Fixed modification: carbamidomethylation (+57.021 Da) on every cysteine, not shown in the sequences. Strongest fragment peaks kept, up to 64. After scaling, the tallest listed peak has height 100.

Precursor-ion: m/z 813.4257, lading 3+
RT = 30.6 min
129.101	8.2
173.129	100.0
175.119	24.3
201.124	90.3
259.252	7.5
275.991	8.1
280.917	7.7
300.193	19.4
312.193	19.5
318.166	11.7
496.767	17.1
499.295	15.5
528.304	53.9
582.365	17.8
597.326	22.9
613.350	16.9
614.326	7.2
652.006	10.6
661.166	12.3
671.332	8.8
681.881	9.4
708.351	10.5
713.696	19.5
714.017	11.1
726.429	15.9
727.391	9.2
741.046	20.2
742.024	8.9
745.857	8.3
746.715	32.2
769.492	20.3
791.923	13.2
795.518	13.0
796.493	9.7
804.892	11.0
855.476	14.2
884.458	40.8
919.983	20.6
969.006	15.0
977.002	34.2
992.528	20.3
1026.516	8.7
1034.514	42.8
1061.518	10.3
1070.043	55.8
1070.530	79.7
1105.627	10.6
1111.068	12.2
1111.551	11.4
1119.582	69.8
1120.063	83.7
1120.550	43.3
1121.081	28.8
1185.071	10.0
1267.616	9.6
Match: TVVADNAGQGYKEIHEINPNLR
How sure: 90%
PTMs: none | Calculated monoisotopic mass: 2437.2350 Da | Intensity explained: 54% | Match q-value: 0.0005 | Precursor neutral mass: 2437.255 Da
Interpreted peaks:
* 173.129 = a2
* 175.119 = y1
* 201.124 = b2
* 300.193 = b3
* 496.767 = y8 2+
* 499.295 = y4
* 613.350 = y5
* 671.332 = b7
* 681.881 = y11 2+
* 713.696 = y19 3+
* 726.429 = y6
* 746.715 = y20 3+
* 791.923 = y13 2+
* 855.476 = y7
* 884.458 = y15 2+
* 919.983 = y16 2+
* 977.002 = y17 2+
* 992.528 = y8
* 1034.514 = y18 2+
* 1061.518 = y19-NH3 2+
* 1070.043 = y19 2+
* 1105.627 = y9
* 1111.068 = y20-NH3 2+
* 1119.582 = y20 2+

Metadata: Digestion enzyme: trypsin. Acquisition details: instrument LTQ Orbitrap Elite, fragmentation HCD.